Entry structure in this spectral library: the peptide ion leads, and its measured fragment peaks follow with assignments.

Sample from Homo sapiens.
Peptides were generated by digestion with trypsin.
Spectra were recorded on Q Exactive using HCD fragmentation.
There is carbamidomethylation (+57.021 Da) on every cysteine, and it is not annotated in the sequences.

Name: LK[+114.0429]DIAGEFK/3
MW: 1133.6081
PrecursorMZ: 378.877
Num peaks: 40
102.056 9 imm(E)
110.072 29
115.051 16
115.076 8
120.081 59 imm(F)
129.066 15 internal AG
129.103 77 y1-H2O+
130.087 36 y1-NH3+
133.061 31
136.076 11
141.103 17
147.113 57 y1+
175.119 9
183.150 13
187.072 15 internal GE
189.160 12
201.124 47
209.058 11
214.119 10
217.848 13
250.166 16
258.109 28 internal AGE
263.174 9
271.141 24
276.172 15 y2-H2O+
278.677 21
291.685 9
294.182 100 y2+
301.151 9
339.204 18 b2-NH3+
356.230 10 b2+
358.174 9 internal K[+114.0429]D
361.128 8
386.168 9
405.214 12 y3-H2O+
414.236 10
471.258 42 b3+
480.247 59 y4+
551.284 53 y5+
584.343 11 b4+
Match probability: 99%

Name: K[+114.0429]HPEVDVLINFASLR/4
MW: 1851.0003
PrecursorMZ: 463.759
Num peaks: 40
110.072 17 imm(H)
120.081 100 imm(F)
129.103 9
158.093 10 y1-NH3+
173.129 11 internal SL-CO
175.119 45 y1+
187.108 9 internal VD-CO
199.181 10
201.124 10 internal SL
210.149 13
215.103 10 internal VD
228.135 12 internal IN
234.124 20 internal NF-CO
262.120 9 internal NF
288.204 9 y2+
323.183 10
337.169 10
359.030 9
360.030 22
361.027 13
375.236 67 y3+
380.205 39 b2+
390.816 24
410.702 21 b6++
430.091 11
431.088 9
441.199 11 internal PEVD
446.239 20 internal INFA
446.274 83 y4+
454.348 13
460.236 27 b7++
516.779 12 b8++
593.343 44 y5+
690.360 21 y6-NH3+
707.386 60 y6+
718.355 9
803.447 10 y7-NH3+
820.397 45 b6+
919.466 60 b7+
1032.550 20 b8+
Match probability: 99%

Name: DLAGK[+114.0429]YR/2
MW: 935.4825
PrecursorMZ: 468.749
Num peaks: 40
110.072 16
115.051 3
120.081 4
129.103 10
130.087 4
136.076 3 imm(Y)
141.103 7
147.113 6
156.077 3
156.102 3
157.134 3
175.119 8 y1+
180.102 3
183.113 6
190.123 2
199.181 5
201.124 100 a2+
218.023 3
218.036 3
226.119 2
229.119 30 b2+
244.166 2
290.665 2
297.672 3
302.403 2
319.175 2 y4++
326.183 5
338.183 6 y2+
354.694 4 y5++
371.204 5 internal AGK[+114.0429]
412.755 2
441.248 2
450.186 2
580.323 5 y3+
594.340 2
637.344 34 y4+
678.397 2
691.354 3 y5-NH3+
708.381 59 y5+
711.418 4
Match probability: 98%

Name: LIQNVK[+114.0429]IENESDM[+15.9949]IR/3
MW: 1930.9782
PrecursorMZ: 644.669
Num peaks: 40
101.072 15 imm(Q)
102.056 8 imm(E)
141.102 6
175.119 11 y1+
186.125 7
199.181 100 a2+
219.841 7
225.099 6
226.082 8 internal EN-H2O
227.176 20 b2+
242.150 7 internal IQ
243.109 14 internal QN
244.093 5 internal EN
297.157 5
325.151 5
328.235 5 internal K[+114.0429]I-CO
342.177 8 internal QNV
356.230 11 internal K[+114.0429]I
371.242 7 y3-CH4SO+
435.240 6 y3+
456.258 6 internal NVK[+114.0429]
485.273 5 internal K[+114.0429]IE
486.270 6 y4-CH4SO+
550.265 9 y4+
567.289 7
573.301 12 y5-CH4SO+
637.299 25 y5+
683.334 6
702.341 6 y6-CH4SO+
766.344 9 y6+
812.409 5
812.911 7
816.386 16 y7-CH4SO+
844.407 6 y13-H2O++
844.912 7 y13-H2O++ 13C
880.384 14 y7+
945.430 12 y8-CH4SO+
1009.427 19 y8+
1058.514 9 y9-CH4SO+
1122.509 12 y9+
Match probability: 99%

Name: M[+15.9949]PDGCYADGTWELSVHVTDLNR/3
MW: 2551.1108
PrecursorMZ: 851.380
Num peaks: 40
110.072 47 imm(H)
120.081 12
130.066 21
136.076 32 imm(Y)
159.092 79 imm(W)
175.119 32 y1+
180.102 10
181.098 33 b2-CH4SO+
187.144 25
209.140 12 internal VH-CO
213.087 12 internal PD
237.135 18 internal VH
245.096 25 b2+
278.114 27
296.126 13 b3-CH4SO+
316.130 18 internal WE
325.115 18
342.113 12 b3-H2O+
360.123 12 b3+
402.247 66 y3+
427.729 46 y7++
468.120 11
517.275 14 y4+
520.779 14 y9++
577.323 14 y10++
603.189 17
618.323 74 y5+
717.392 59 y6+
734.883 11 y12++
813.919 17 y14++
814.420 19 y14++ 13C
830.049 13 parent-CH4SO+++
854.451 100 y7+
871.432 15 y15++
906.951 16 y16++
953.521 24 y8+
988.480 10 y17++
1040.552 53 y9+
1153.637 25 y10+
1282.677 13 y11+
Match probability: 99%

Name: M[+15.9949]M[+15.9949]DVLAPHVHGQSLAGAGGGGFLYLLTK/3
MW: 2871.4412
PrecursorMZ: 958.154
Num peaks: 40
110.072 65 imm(H)
120.081 98 imm(F)
129.103 53 y1-H2O+
130.087 29 y1-NH3+
136.076 84 imm(Y)
147.113 47 y1+
175.119 52
187.145 59 internal LT-CO
199.181 23
201.124 38 internal SL
203.085 51
214.054 43
215.140 49 internal LT
225.098 26
231.080 50 b2-CH4SO+
235.120 34 internal PH
248.161 53 y2+
254.150 29
272.174 32
295.079 74 b2+
346.108 57 b3-CH4SO+
347.229 30
361.246 45 y3+
410.106 100 b3+
445.176 26 b4-CH4SO+
474.331 39 y4+
481.180 84 a4+
485.284 26
509.175 84 b4+
622.262 28 b5+
629.299 29 b6-CH4SO+
637.395 28 y5+
718.327 25 b13++
927.485 31
1090.589 48 y22++
1103.496 57
1125.639 43 y11+
1126.623 40
1253.694 51 y13+
1324.726 35 y14+
Match probability: 99%